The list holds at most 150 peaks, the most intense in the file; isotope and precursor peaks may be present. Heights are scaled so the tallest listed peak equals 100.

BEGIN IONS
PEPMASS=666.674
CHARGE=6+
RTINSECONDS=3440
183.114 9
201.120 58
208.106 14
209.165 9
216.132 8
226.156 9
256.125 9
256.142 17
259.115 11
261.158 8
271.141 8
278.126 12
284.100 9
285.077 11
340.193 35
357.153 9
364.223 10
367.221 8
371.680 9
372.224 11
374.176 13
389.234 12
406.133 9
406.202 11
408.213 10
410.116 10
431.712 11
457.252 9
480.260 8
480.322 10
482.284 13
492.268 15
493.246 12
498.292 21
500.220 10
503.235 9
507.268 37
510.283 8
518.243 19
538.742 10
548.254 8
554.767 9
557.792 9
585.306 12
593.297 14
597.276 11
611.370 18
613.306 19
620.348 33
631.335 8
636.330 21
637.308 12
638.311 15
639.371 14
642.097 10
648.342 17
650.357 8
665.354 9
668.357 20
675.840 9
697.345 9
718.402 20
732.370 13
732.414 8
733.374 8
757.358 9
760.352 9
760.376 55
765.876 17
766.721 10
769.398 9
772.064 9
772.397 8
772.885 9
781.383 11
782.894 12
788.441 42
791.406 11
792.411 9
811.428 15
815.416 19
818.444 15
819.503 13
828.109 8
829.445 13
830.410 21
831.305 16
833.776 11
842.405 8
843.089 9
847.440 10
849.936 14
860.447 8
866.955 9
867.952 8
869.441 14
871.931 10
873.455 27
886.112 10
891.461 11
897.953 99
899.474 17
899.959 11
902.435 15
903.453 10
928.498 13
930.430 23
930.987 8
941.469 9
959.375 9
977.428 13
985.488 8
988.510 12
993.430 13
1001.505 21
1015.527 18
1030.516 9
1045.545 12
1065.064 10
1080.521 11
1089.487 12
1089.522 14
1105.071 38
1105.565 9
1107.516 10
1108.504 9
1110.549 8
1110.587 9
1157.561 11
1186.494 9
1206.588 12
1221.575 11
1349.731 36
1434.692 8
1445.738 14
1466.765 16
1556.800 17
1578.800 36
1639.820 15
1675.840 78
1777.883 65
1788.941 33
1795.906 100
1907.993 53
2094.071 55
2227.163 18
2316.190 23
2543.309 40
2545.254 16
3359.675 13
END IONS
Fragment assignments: 766.721 [b21^3]; 772.885 [b15-H2O^2]; 819.503 [y7]; 830.410 [b16^2]; 897.953 [y15^2]; 1434.692 [b14]; 1777.883 [y15-NH3]; 1907.993 [y16]; 2094.071 [y17]; 2543.309 [y21-H2O]
Suggested sequence: DLLFSRGSPAGM[+15.9949]SVQPKNWLPGPC[+45.9877]YRQQRVSKTKT (prob. 60%)
Measured neutral mass: 3994.000 Da

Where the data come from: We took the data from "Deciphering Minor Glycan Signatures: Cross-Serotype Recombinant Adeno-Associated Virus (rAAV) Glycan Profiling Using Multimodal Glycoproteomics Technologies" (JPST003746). Conditions of this sample: organism: adeno-associated virus (recombinant vector); material: purified recombinant AAV vector preparation. Digestion: Asp-N. Instrument of acquisition: timsTOF fleX MALDI-2.